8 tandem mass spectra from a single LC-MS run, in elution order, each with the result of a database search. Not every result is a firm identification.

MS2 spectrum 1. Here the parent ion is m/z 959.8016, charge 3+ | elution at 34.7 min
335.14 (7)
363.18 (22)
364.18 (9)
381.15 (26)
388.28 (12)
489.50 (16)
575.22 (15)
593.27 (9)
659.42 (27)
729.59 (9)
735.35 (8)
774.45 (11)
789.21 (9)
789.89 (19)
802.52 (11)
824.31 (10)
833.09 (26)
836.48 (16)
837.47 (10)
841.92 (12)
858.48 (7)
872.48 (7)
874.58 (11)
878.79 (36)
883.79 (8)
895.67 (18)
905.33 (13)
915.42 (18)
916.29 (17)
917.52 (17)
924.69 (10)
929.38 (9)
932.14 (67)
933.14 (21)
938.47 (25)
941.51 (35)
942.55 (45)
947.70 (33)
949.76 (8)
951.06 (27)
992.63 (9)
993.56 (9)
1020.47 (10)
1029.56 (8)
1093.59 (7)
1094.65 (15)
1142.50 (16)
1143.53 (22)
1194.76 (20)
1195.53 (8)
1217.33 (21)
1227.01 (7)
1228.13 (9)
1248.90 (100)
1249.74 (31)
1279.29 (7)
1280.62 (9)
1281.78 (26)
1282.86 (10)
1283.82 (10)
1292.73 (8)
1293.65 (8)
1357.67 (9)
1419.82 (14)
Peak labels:
- y3, 388.28
- y4, 489.50
- y6, 735.35
- y7, 836.48
- y9, 992.63
- y10, 1093.59
- y11, 1194.76
- y12, 1281.78
- y14(2+), 789.89
- y15(2+), 858.48
- b3, 381.15
- b5, 593.27
- b12(2+), 729.59
- b16(2+), 942.55
- b18(2+), 1020.47
- b3-H2O, 363.18
- b5-H2O, 575.22
- b7-H2O, 802.52
- b9-H2O, 1029.56
- b10-NH3, 1143.53
- b11-NH3, 1280.62
- b8-H2O or y16(2+), 915.42
- y20(2+) or b10-H2O, 1142.50
- y7 M+1, 837.47
- y12 M+1, 1282.86
Sequence: ENHPDVQINLHC[Carbamidomethyl]HSTTGVTM[Oxidation]VTLQK at M+2
Match probability: 0.55
Competing matches: ENHPDVQIN[Deamidated]LHC[Carbamidomethyl]HSTTGVTM[Oxidation]VTLQK at M+1 (confidence 0.40)
The extra dalton could be deamidation or an isotope peak.
Protein match: Oxaloacetate decarboxylase (H641_04583, U1FCV3)
Taxon: Cutibacterium granulosum
Precursor neutral mass: 2876.383 Da (M+2 peak)

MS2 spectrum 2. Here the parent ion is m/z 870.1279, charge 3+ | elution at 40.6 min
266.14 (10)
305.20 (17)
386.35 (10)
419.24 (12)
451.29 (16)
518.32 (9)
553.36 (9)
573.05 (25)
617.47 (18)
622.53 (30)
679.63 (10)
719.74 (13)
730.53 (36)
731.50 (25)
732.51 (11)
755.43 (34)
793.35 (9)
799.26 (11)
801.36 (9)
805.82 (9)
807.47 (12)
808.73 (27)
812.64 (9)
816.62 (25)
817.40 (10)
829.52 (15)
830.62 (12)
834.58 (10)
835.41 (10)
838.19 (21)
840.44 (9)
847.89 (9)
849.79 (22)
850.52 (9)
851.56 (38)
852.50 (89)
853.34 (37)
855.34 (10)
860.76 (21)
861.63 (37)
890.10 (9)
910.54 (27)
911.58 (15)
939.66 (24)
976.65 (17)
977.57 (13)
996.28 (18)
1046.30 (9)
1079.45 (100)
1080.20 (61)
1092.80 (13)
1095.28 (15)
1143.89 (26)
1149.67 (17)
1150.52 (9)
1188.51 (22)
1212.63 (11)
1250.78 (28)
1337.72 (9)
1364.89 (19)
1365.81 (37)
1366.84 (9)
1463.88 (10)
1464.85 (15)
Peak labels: -
Sequence: no peptide assigned
Precursor neutral mass: 2607.362 Da

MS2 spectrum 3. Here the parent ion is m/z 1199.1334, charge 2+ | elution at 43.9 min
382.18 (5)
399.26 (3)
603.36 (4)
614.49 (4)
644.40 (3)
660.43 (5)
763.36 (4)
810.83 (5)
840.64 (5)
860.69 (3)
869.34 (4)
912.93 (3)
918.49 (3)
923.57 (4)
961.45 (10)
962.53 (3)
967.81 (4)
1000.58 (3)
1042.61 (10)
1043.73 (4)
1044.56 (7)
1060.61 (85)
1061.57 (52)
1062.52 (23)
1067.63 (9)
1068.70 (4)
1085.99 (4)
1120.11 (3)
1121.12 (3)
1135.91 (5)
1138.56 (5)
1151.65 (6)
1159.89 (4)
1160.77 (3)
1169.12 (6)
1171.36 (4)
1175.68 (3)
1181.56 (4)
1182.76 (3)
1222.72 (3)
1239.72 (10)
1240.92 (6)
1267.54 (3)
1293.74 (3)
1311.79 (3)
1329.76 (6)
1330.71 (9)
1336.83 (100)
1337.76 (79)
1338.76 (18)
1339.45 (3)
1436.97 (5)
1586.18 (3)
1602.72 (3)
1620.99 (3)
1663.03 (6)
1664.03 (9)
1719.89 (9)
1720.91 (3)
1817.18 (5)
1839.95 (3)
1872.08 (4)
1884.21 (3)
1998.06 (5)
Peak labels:
- y3, 399.26
- y9, 961.45
- y10, 1060.61
- y11, 1175.68
- y13, 1329.76
- y16(2+), 840.64
- b6, 660.43
- b10, 1067.63
- b13, 1336.83
- b20, 1998.06
- y3-NH3, 382.18
- y10-H2O, 1042.61
- y13-H2O, 1311.79
- y17-NH3, 1719.89
- y9 M+1, 962.53
- y10-H2O M+1, 1043.73
- y10 M+1, 1061.57
- b10 M+1, 1068.70
- b13 M+1, 1337.76
- y17-NH3 M+1, 1720.91
Sequence: ALNVVYGPPRPGDVAGAYTVSHR at M+1
Match probability: 0.85
Competing matches: something else (confidence 0.15)
Mods: none
Intensity explained: 64%
Protein match: UDP-glucose 4-epimerase (H641_03365, U1F035)
Taxon: Cutibacterium granulosum
Precursor neutral mass: 2396.252 Da (M+1 peak)

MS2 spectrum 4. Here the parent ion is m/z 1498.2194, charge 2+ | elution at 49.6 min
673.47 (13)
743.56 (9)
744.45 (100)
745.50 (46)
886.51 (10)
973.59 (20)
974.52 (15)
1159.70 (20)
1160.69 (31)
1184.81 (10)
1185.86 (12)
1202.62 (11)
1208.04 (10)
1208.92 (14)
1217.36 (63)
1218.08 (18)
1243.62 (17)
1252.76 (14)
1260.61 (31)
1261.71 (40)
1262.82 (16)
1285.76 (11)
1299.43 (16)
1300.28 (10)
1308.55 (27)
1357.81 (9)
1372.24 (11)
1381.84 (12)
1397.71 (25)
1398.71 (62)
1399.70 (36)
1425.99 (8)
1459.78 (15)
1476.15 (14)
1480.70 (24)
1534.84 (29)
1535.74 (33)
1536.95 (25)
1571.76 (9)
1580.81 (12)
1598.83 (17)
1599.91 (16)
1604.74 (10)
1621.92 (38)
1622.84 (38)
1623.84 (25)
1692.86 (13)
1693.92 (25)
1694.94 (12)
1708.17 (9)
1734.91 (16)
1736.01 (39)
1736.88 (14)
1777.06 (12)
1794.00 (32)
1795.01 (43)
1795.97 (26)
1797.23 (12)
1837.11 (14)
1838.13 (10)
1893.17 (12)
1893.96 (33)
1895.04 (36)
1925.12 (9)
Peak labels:
- y5, 673.47
- y6, 744.45
- y9, 1159.70
- y10, 1260.61
- y11, 1397.71
- y12, 1534.84
- y13, 1621.92
- y14, 1692.86
- y15, 1794.00
- y16, 1893.17
- y22(2+), 1217.36
- y23(2+), 1252.76
- b12, 1202.62
- b16, 1598.83
- b17, 1736.01
- b18, 1837.11
- y13-NH3, 1604.74
- b9-NH3, 886.51
- b12-H2O, 1184.81
- b13-H2O, 1285.76
- b14-NH3, 1357.81
- b16-H2O, 1580.81
- y8 or b10-NH3, 973.59
- y10-NH3 or y23-H2O(2+), 1243.62
- y6 M+1, 745.50
- y12 M+1, 1535.74
- b16 M+1, 1599.91
- y13 M+1, 1622.84
- b17 M+1, 1736.88
- y15 M+1, 1795.01
- b18 M+1, 1838.13
Sequence: FSEQAPGN[Deamidated]ASIVTASHHTWNDAQWIAR
Match probability: 0.85
Competing matches: something else (confidence 0.15)
Mods: deamidation on N8
Precursor mass error: +7.8 ppm
Intensity explained: 54%
Precursor neutral mass: 2994.424 Da

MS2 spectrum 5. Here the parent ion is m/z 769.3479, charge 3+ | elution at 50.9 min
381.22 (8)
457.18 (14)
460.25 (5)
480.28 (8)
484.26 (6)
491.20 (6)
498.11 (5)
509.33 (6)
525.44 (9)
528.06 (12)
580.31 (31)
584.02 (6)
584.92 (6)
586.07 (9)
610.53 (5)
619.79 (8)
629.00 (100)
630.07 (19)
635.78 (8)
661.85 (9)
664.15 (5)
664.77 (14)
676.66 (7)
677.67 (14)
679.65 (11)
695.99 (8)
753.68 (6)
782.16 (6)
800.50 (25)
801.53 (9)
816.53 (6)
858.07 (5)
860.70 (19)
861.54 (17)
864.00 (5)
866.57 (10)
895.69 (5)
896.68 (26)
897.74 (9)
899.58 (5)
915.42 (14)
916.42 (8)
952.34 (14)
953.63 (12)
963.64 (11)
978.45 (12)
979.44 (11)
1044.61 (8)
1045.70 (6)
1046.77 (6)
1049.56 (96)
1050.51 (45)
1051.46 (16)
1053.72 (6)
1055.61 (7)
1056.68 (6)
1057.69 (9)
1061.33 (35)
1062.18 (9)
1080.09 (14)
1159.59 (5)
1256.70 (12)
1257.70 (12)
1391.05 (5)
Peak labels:
- y3, 381.22
- y4, 509.33
- y5, 580.31
- y7, 800.50
- y8, 915.42
- y10, 1159.59
- y11, 1256.70
- y11(2+), 629.00
- y12(2+), 664.77
- y17(2+), 952.34
- y19(2+), 1061.33
- b5, 460.25
- b9, 978.45
- b10, 1049.56
- b10(2+), 525.44
- b13(2+), 695.99
- b15(2+), 782.16
- b20(2+), 1080.09
- y4-H2O, 491.20
- y11-H2O(2+), 619.79
- b19(2+) or y9, 1044.61
- y7 M+1, 801.53
- y8 M+1, 916.42
- b10 M+1, 1050.51
Sequence: AISMGFHYAAPDEDGYAQYAK at M+1
Match probability: 0.99
Competing matches: none in contention
Mods: none
Intensity explained: 57%
Precursor neutral mass: 2305.022 Da (M+1 peak)

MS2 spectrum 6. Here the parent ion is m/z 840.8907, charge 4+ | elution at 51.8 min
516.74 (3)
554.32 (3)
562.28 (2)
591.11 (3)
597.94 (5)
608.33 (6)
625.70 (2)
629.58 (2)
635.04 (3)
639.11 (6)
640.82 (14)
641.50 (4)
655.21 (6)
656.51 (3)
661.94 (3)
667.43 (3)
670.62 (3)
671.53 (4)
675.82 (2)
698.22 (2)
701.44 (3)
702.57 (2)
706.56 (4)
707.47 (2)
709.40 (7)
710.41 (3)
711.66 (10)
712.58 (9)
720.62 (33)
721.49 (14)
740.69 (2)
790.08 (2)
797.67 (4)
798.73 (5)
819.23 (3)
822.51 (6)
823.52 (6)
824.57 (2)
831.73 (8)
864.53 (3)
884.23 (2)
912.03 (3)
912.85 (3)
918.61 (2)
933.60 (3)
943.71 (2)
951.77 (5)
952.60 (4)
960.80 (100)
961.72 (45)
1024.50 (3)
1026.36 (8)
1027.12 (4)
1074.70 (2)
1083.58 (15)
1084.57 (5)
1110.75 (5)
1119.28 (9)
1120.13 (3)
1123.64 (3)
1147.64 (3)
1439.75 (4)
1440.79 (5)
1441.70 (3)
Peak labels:
- y5, 608.33
- y6, 709.40
- y7, 822.51
- y17(2+), 912.03
- y18(2+), 960.80
- y18(3+), 640.82
- y20(2+), 1083.58
- y21(2+), 1119.28
- b6, 701.44
- b7, 864.53
- b8, 1024.50
- b9, 1123.64
- b12, 1440.79
- b12(2+), 720.62
- y6 M+1, 710.41
- b12 M+1, 1441.70
Sequence: VHDSVYYC[Carbamidomethyl]VAN[Deamidated]MPGAVPHTSTYSLTNSTMR at M+1
Match probability: 0.50
Competing matches: VHDSVYYC[Carbamidomethyl]VANMPGAVPHTSTYSLTNSTMR at M+2 (confidence 0.35); VHDSVYYC[Carbamidomethyl]VANMPGAVPHTSTYSLTN[Deamidated]STMR at M+1 (confidence 0.05)
The extra dalton could be deamidation or an isotope peak.
Protein match: Alanine dehydrogenase (H641_02918, U1F0M3)
Taxon: Cutibacterium granulosum
Precursor neutral mass: 3359.534 Da (M+1 peak)

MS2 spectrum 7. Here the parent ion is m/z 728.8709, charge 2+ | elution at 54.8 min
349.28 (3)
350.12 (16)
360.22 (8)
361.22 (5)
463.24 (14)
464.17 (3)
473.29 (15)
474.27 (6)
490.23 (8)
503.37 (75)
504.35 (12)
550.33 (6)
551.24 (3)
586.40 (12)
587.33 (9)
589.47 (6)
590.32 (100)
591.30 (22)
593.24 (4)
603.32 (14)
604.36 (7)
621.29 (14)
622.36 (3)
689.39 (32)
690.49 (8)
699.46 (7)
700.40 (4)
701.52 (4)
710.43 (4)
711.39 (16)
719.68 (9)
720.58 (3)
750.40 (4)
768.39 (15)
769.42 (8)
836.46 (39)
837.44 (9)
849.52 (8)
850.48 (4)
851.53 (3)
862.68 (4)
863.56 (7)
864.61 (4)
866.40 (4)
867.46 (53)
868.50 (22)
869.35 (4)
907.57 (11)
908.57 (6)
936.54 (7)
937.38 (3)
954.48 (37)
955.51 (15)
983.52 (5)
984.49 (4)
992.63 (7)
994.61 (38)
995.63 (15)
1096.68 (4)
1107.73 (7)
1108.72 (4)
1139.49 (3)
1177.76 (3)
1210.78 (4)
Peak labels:
- y5, 503.37
- y6, 590.32
- y7, 689.39
- y8, 836.46
- y9, 907.57
- y10, 994.61
- y11, 1107.73
- b3, 350.12
- b4, 463.24
- b5, 550.33
- b6, 621.29
- b7, 768.39
- b8, 867.46
- b9, 954.48
- b6-H2O, 603.32
- b7-H2O, 750.40
- b8-H2O, 849.52
- b9-H2O, 936.54
- a6, 593.24
- parent-H2O(2+), 719.68
- b4 M+1, 464.17
- y5 M+1, 504.35
- b5 M+1, 551.24
- y6 M+1, 591.30
- b6 M+1, 622.36
- y7 M+1, 690.49
- b7 M+1, 769.42
- y8 M+1, 837.44
- b8 M+1, 868.50
- y9 M+1, 908.57
- b9 M+1, 955.51
- y10 M+1, 995.63
- y11 M+1, 1108.72
Sequence: N[Deamidated]AYISAFVSPSTAK
Match probability: 0.98
Competing matches: none in contention
Mods: deamidation on N1
Precursor mass error: +1.8 ppm
Intensity explained: 78%
Precursor neutral mass: 1455.727 Da

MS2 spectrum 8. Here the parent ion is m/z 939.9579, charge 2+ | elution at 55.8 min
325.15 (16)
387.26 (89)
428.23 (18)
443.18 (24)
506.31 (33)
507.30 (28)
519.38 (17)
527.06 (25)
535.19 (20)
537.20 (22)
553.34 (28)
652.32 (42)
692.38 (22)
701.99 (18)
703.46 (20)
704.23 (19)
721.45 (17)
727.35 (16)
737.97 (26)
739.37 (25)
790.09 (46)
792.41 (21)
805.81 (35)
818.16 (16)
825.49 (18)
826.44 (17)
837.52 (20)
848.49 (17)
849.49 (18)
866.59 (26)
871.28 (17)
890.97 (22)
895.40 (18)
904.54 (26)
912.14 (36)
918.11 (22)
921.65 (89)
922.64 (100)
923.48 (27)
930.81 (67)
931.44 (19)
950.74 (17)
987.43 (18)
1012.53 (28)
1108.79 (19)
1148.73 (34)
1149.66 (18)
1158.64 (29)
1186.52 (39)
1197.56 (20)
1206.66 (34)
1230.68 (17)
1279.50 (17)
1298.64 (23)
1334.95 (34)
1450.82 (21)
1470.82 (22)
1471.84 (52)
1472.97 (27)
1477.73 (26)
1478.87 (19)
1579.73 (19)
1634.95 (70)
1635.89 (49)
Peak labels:
- y4, 506.31
- y5, 692.38
- y9, 1148.73
- b8, 866.59
- b13, 1470.82
- y7 or b8-H2O, 848.49
- y9 M+1, 1149.66
Sequence: WIEDGAGHYGVWVYPK at M+2
Match probability: 0.50
Competing matches: something else (confidence 0.50)
Precursor neutral mass: 1877.901 Da (M+2 peak)

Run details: The sample comes from Cutibacterium granulosum DSM 20700. Protease: trypsin. Spectra were recorded on Orbitrap Fusion Lumos using CID fragmentation. Expect fragment mass errors of up to 0.5 m/z.